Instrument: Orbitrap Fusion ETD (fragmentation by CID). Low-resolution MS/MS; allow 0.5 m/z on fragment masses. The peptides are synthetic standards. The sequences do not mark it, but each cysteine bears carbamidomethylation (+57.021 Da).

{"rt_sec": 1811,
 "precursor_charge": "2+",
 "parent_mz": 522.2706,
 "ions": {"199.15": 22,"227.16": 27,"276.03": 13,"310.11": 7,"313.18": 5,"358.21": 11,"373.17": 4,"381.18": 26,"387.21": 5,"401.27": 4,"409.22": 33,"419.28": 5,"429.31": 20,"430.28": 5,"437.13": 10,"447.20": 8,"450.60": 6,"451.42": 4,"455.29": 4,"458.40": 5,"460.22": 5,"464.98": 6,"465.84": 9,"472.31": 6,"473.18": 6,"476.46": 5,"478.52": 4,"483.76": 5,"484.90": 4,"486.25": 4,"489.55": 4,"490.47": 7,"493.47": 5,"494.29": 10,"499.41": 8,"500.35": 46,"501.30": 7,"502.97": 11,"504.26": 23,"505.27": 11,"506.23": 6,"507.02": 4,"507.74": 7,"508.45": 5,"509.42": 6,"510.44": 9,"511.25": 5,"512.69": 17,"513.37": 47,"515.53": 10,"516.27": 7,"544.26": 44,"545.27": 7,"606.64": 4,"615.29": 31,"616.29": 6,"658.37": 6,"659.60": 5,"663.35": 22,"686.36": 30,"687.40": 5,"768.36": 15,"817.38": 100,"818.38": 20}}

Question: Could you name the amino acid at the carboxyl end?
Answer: Histidine, H.

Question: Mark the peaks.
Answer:
| m/z | ion |
|---|---|
| 381.18 | y4 |
| 544.26 | y5 |
| 615.29 | y6 |
| 686.36 | y7 |
| 817.38 | y8 |
| 409.22 | y8++ |
| 465.84 | y9++ |
| 227.16 | b2 |
| 358.21 | b3 |
| 429.31 | b4 |
| 500.35 | b5 |
| 663.35 | b6 |
| 199.15 | a2 |
| 401.27 | a4 |
| 472.31 | a5 |
| 513.37 | prec-H2O++ |
| 430.28 | b4 isotope |
| 501.30 | b5 isotope |
| 545.27 | y5 isotope |
| 616.29 | y6 isotope |
| 687.40 | y7 isotope |
| 818.38 | y8 isotope |

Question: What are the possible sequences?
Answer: IIMAAYPAGH - 0.99

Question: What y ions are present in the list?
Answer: y4, y5, y6, y7, y8 and y9.

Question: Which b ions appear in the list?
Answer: b2, b3, b4, b5 and b6.

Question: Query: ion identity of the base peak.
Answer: m/z 817.38, ion y8, the last 8 residues (MAAYPAGH), charge 1+.